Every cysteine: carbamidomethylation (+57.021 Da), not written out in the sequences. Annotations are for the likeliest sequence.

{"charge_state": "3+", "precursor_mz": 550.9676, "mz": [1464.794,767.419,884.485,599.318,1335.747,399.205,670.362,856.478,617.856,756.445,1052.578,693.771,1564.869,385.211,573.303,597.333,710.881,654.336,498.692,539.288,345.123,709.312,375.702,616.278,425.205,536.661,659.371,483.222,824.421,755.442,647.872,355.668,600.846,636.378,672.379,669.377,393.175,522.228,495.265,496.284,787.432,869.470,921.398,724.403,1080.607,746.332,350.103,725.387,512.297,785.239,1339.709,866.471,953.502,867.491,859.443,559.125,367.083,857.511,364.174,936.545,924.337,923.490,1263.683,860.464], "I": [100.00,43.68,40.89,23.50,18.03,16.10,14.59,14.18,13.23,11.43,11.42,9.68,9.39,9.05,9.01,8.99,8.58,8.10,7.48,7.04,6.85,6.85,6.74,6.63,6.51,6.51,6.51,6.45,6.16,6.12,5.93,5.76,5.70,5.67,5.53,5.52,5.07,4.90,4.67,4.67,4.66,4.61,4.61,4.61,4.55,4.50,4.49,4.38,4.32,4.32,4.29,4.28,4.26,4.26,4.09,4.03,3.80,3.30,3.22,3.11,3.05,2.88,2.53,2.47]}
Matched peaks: y3 +SHR 399.205 | y4 +I 512.297 | y5 +S 599.318 | y7 +PA 767.419 | y11++ 617.856 | y12 +T 1335.747 | y13 +E 1464.794 | b5 573.303 | b6 +P 670.362 | b8 +LT 884.485 | b10 +PA 1052.578 | b13 +SIS 1339.709 | y4-NH3 495.265 | y7-NH3++ 375.702 | y12-H2O++ 659.371 | b8-H2O 866.471
Best match: SVETRPLTPASISHR (confident, 99%)
Mods: none | Molecular formula: C70H119N23O23 | Precursor error: -2.4 ppm | Matched intensity: 54% | Source protein: Sperm head and tail associated protein (Nsun4, C4P6S0) | Protein positions: 250-264 | Neutral mass: 1649.881 Da

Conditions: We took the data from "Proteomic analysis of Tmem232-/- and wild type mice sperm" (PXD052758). Material from Mus musculus was analysed. Sample conditions: material: sperm from caudal epididymis; time: 8 weeks old; multiplexed genotypes: Tmem232 knockout and wild type. Digestion was done with trypsin. These spectra were measured on timsTOF Pro. Where isotope peaks gave a fragment's charge, it was converted to its singly charged m/z.